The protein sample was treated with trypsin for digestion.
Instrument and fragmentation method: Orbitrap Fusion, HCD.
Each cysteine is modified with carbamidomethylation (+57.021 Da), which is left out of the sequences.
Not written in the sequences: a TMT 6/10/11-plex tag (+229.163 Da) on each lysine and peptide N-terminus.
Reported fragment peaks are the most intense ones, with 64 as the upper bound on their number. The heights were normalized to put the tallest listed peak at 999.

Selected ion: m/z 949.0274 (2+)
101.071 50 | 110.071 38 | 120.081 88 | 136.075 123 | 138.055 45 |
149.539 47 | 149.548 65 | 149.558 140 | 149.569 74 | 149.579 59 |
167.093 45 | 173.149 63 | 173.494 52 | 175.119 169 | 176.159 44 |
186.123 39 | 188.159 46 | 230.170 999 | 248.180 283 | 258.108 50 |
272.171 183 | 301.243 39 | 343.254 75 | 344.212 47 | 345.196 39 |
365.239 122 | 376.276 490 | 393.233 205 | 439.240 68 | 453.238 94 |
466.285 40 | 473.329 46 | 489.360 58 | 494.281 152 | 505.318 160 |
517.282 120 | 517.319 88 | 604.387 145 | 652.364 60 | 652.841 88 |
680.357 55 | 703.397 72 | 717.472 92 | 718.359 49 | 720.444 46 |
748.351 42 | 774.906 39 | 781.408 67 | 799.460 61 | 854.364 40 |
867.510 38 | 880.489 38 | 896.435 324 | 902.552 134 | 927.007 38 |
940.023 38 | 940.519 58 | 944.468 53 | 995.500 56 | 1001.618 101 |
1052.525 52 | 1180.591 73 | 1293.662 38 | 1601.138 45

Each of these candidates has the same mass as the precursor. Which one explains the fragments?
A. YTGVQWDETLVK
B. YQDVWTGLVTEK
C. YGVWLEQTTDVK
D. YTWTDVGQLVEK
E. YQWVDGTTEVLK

Option D. Matched b and y ions by option: 3 for A, 3 for B, 2 for C, 15 for D and 5 for E.

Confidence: very high, 99%
Labelled peaks:
101.071  imm(Q)
136.075  imm(Y)
230.170  whole tag
365.239  a1
376.276  y1
393.233  b1
466.285  a2
494.281  b2
505.318  y2
604.387  y3
652.364  a3
680.357  b3
717.472  y4
781.408  b4
896.435  b5
902.552  y6
940.023  p-H2O^2
940.519  p-NH3^2
995.500  b6
1001.618  y7
1052.525  b7
1180.591  b8
1293.662  b9